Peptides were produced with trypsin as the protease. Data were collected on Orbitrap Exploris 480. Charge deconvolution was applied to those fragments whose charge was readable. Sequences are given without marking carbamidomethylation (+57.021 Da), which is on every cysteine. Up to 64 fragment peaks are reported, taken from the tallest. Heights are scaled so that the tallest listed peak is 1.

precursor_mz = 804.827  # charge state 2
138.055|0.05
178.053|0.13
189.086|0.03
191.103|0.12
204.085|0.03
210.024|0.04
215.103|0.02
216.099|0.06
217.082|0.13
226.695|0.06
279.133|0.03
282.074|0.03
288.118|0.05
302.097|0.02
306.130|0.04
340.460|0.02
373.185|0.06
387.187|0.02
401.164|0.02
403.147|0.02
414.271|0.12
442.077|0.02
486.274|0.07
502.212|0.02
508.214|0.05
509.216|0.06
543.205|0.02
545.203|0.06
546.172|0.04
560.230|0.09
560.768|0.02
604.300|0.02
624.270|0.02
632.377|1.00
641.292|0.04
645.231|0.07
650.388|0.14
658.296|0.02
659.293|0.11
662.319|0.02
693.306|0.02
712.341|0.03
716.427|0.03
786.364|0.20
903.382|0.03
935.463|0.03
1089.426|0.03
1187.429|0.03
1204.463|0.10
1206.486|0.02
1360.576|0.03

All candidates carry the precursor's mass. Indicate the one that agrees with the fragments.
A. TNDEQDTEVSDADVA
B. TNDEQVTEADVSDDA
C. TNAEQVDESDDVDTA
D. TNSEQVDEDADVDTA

D fits best. A count of matched b and y ions gives 1 for A, 1 for B, 5 for C and 8 for D.

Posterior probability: 99%
Peaks accounted for: y2+ 191.103 | b2+ 216.099 | y3-H2O+ 288.118 | int DAD 302.097 | y3+ 306.130 | y4-H2O+ 387.187 | int DADV 401.164 | y5-H2O+ 502.212 | b5-NH3+ 543.205 | b5+ 560.230 | b6-H2O+ 641.292 | b6+ 659.293 | b8+ 903.382 | b10+ 1089.426 | b11-NH3+ 1187.429 | b11+ 1204.463